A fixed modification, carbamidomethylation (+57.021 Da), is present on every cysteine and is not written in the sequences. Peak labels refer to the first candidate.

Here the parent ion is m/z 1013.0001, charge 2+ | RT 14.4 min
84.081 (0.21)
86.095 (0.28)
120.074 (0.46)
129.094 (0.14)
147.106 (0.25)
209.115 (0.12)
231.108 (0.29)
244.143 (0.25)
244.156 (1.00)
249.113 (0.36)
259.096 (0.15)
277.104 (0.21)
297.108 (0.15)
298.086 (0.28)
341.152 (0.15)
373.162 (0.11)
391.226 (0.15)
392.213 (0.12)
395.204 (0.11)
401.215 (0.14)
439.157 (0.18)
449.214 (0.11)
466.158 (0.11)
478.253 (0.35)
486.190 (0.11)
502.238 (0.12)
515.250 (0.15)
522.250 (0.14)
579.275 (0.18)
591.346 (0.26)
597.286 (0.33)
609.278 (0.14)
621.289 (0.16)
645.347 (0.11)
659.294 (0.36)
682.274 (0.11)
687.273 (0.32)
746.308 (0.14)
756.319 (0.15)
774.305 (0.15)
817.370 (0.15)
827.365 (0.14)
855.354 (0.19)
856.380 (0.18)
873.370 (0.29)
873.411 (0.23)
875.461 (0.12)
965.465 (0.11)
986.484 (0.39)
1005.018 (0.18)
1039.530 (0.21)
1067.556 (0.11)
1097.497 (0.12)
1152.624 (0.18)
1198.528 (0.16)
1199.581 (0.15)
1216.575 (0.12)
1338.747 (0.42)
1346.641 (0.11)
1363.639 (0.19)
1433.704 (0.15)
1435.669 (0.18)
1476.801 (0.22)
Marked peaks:
84.081: imm K-NH3
86.095: imm L/I
591.346: y5+
756.319: b6-H2O+
986.484: b8+
1039.530: y9+
1097.497: b9-H2O+
1152.624: y10+
1216.575: b10+
1338.747: y12+
1363.639: b11+
Match: EFLCHSVLETFALSFPK [0.90]
Modifications: only the fixed ones
Chemical formula: C95H141N21O26S
Mass error: -10.9 ppm
Intensity explained: 20%
Bond coverage: 6 of 16
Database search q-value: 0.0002
Taxon: Helicobacter pylori

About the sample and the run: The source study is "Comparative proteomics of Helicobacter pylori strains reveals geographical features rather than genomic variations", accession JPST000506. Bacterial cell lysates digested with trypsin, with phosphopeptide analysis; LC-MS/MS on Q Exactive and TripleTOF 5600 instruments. Conditions of this sample: organism: Helicobacter pylori. Digestion protease: trypsin.